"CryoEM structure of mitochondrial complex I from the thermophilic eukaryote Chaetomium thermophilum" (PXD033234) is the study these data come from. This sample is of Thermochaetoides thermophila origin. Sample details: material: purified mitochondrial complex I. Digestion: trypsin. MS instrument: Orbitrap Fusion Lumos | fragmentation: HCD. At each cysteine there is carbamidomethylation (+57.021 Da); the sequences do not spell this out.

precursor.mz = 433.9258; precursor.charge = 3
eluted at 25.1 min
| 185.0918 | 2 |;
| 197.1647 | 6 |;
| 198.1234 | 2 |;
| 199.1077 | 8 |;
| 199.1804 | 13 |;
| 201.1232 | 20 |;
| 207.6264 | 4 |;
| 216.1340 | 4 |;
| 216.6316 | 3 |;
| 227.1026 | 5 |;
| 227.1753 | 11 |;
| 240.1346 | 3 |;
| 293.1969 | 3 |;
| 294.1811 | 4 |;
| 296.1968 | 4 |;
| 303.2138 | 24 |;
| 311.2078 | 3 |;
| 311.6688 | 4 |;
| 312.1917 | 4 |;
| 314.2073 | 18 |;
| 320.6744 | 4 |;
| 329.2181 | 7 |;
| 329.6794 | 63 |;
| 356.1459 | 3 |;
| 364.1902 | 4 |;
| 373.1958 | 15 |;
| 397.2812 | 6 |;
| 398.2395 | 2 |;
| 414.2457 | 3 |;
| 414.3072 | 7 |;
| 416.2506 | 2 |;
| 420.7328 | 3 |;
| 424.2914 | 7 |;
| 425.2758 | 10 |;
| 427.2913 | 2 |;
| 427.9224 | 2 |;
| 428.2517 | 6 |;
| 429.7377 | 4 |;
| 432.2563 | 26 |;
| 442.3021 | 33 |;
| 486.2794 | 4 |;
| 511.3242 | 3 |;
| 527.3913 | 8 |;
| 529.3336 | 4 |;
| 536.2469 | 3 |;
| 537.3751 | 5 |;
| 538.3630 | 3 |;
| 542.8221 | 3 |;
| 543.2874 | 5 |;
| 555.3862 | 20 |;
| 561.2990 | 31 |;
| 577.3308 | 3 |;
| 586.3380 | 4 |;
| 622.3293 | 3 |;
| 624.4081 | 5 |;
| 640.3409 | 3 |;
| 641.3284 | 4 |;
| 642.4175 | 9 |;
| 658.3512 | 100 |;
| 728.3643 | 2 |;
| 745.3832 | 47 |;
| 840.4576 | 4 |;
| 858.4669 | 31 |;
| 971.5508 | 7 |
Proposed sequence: KSLILSPEEKR [0.99]
Formula: C57H102N16O18 | Monoisotopic mass: 1298.7558 Da | Matched intensity: 93% | Bond coverage: 9 of 10 | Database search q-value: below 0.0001
Annotated peaks:
m/z 185.09: internal-SP
m/z 198.12: b(2)-H2O
m/z 199.11: b(2)-NH3
m/z 199.18: internal-LI-CO
m/z 201.12: internal-SL
m/z 207.63: y(3)-H2O++
m/z 216.13: b(2)
m/z 216.63: y(3)++
m/z 227.10: internal-PE
m/z 227.18: internal-LI
m/z 296.20: internal-SLI-H2O
m/z 303.21: y(2)
m/z 311.21: b(3)-H2O
m/z 312.19: b(3)-NH3
m/z 314.21: internal-SLI
m/z 320.67: y(5)-H2O++
m/z 329.22: b(3)
m/z 329.68: y(5)++
m/z 356.15: internal-PEE
m/z 364.19: y(6)-H2O++
m/z 373.20: y(6)++
m/z 414.25: y(3)-H2O
m/z 414.31: a(4)
m/z 420.73: y(7)-H2O++
m/z 424.29: b(4)-H2O
m/z 425.28: b(4)-NH3
m/z 427.29: internal-SLIL
m/z 427.92: p-H2O+++
m/z 428.25: p-NH3+++
m/z 429.74: y(7)++
m/z 432.26: y(3)
m/z 442.30: b(4)
m/z 486.28: y(8)++
m/z 527.39: a(5)
m/z 537.38: b(5)-H2O
m/z 538.36: b(5)-NH3
m/z 542.82: y(9)++
m/z 543.29: y(4)-H2O
m/z 555.39: b(5)
m/z 561.30: y(4)
m/z 577.33: y(10)-H2O++
m/z 586.34: y(10)++
m/z 624.41: b(6)-H2O
m/z 640.34: y(5)-H2O
m/z 641.33: y(5)-NH3
m/z 642.42: b(6)
m/z 658.35: y(5)
m/z 745.38: y(6)
m/z 840.46: y(7)-H2O
m/z 858.47: y(7)
m/z 971.55: y(8)